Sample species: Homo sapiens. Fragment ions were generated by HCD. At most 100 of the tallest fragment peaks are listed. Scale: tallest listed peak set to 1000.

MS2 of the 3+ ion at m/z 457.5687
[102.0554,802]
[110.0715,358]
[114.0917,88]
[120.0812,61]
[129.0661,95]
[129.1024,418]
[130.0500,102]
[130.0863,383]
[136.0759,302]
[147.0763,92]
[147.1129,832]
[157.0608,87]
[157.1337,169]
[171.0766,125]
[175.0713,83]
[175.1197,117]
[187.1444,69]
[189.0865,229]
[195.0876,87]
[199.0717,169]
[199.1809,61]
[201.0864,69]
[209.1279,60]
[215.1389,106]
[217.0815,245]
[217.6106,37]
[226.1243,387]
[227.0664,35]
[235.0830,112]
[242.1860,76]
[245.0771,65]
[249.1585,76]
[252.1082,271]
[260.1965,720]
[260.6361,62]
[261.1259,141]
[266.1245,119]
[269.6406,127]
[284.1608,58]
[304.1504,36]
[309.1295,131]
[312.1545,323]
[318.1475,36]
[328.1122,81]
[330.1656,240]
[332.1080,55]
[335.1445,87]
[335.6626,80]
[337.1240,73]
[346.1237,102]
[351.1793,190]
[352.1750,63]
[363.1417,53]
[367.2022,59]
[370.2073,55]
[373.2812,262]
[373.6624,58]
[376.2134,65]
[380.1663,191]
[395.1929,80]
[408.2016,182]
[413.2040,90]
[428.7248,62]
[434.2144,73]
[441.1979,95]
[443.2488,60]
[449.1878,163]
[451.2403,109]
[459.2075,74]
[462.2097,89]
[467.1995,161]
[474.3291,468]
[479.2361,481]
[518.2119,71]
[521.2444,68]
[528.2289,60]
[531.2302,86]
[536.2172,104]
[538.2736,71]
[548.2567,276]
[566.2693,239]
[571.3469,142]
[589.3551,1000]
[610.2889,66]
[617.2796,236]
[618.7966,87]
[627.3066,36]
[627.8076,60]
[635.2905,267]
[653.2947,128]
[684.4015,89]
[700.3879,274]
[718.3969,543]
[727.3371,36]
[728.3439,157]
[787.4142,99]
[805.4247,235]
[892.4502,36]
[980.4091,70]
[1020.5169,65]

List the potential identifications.
VNHGASSEDTLLK
How sure: confident

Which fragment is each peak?
102.06: immonium E; 110.07: immonium H; 129.07: internal GA; 129.10: y1-H2O; 130.09: y1-NH3; 147.08: internal SS-CO; 147.11: y1; 157.06: internal SS-H2O; 175.07: internal SS; 187.14: y3^2; 189.09: internal SE-CO; 195.09: internal HG; 199.07: internal SE-H2O; 215.14: internal TL; 217.08: internal SE; 227.07: internal ED-H2O; 242.19: y2-H2O; 245.08: internal ED; 252.11: internal NH; 260.20: y2; 266.12: internal HGA; 309.13: internal NHG; 312.15: internal DTL-H2O; 318.15: b7-H2O^2; 328.11: internal EDT-H2O; 330.17: internal DTL; 332.11: internal SED; 346.12: internal EDT; 351.18: b3; 373.28: y3; 380.17: internal NHGA; 408.20: b4; 443.25: internal DTLL; 449.19: b9^2; 451.24: a5; 459.21: internal EDTL; 462.21: b5-NH3; 474.33: y4; 479.24: b5; 538.27: a6; 548.26: b6-H2O; 566.27: b6; 571.35: y5-H2O; 589.36: y5; 627.31: y12-H2O^2; 627.81: y12-NH3^2; 635.29: b7-H2O; 653.29: b7; 700.39: y6-H2O; 718.40: y6; 787.41: y7-H2O; 805.42: y7; 980.41: b10-H2O; 1020.52: y10

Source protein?
Ubiquitin carboxyl-terminal hydrolase isozyme L1 (UCHL1, P09936), residues 183 to 195.